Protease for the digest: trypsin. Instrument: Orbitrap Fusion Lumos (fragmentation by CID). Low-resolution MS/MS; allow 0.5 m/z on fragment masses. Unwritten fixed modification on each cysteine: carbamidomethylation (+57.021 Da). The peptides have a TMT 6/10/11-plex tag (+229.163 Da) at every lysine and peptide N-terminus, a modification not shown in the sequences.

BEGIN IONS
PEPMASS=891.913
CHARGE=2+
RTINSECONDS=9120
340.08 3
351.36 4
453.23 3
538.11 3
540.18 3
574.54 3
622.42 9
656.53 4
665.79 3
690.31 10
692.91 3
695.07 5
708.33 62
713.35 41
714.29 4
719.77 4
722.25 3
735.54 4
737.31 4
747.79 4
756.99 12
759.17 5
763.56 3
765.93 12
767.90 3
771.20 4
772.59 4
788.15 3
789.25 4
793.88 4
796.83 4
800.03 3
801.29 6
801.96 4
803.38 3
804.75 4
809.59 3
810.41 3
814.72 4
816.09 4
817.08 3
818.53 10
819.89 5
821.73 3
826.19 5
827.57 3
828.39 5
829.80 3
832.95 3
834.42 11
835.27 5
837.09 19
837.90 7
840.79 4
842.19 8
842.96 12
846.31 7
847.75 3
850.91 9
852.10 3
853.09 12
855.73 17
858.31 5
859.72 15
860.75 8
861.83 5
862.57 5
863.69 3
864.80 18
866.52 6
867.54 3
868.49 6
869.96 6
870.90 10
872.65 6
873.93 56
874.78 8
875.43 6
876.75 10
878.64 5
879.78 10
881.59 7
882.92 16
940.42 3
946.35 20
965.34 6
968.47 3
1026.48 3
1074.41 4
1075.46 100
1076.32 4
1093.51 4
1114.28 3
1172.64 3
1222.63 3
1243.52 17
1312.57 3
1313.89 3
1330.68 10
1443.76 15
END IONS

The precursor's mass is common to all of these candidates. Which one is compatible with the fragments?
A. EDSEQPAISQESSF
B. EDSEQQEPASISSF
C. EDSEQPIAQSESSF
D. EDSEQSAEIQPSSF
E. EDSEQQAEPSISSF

Candidate B: EDSEQQEPASISSF. Number of matched b and y ions: 8 for A, 16 for B, 8 for C, 8 for D and 14 for E.

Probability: 99%
Peak annotations: 340.08 y(3), 453.23 y(4), 540.18 y(5), 708.33 y(7), 837.09 y(8), 1093.51 y(10), 1222.63 y(11), 690.31 b(4), 818.53 b(5), 946.35 b(6), 1075.46 b(7), 1172.64 b(8), 1243.52 b(9), 1330.68 b(10), 1443.76 b(11), 801.29 b(5)-NH3, 1312.57 b(10)-H2O, 882.92 p-H2O^2, 837.90 y(8) 13C, 1076.32 b(7) 13C